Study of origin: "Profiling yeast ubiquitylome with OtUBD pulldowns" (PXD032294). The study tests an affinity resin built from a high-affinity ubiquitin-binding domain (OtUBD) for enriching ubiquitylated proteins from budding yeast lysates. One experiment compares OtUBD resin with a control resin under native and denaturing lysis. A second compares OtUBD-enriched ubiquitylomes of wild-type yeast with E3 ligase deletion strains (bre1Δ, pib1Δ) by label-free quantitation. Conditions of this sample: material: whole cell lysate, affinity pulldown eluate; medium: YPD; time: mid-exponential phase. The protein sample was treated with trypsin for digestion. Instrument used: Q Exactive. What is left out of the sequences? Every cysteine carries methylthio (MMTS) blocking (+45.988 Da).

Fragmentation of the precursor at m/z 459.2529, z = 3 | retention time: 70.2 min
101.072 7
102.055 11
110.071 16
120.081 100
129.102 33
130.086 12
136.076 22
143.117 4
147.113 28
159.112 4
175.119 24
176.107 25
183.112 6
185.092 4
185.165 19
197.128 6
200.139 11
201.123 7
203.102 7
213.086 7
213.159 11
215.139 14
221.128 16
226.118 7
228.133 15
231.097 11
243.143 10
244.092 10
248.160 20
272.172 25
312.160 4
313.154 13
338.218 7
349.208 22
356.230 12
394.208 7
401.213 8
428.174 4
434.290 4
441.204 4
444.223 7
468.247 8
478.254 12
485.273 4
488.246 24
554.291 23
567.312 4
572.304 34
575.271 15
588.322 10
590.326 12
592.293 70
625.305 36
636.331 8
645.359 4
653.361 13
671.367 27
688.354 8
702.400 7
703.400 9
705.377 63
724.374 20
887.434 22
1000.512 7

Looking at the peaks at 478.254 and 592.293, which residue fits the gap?
The gap is 114.039, which matches asparagine (N), residue mass 114.043.

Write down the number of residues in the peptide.
The peptide is 12 residues long.

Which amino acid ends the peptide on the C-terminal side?
The residue is lysine (K).

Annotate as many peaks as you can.
147.113 -> y1 +K | 248.160 -> y2 +T | 349.208 -> y3 +T | 478.254 -> y4 +E | 592.293 -> y5 +N | 705.377 -> y6 +L | 567.312 -> y10^2 | 243.143 -> b2 +NK | 356.230 -> b3 +I | 485.273 -> b4 +E | 572.304 -> b5 +S | 671.367 -> b6 +V | 129.102 -> y1-H2O | 130.086 -> y1-NH3 | 575.271 -> y5-NH3 | 688.354 -> y6-NH3 | 394.208 -> y7-NH3^2 | 226.118 -> b2-NH3 | 338.218 -> b3-H2O | 468.247 -> b4-NH3 | 554.291 -> b5-H2O | 653.361 -> b6-H2O | 102.055 -> imm. E

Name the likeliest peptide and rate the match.
NKIESVLNETTK (near certain)
Probably mixed in: FTEIYVHSPER, charge 3, m/z 459.90; its peaks: 175.119 -> y1 | 401.213 -> y3 | 488.246 -> y4 | 625.305 -> y5 | 724.374 -> y6 | 887.434 -> y7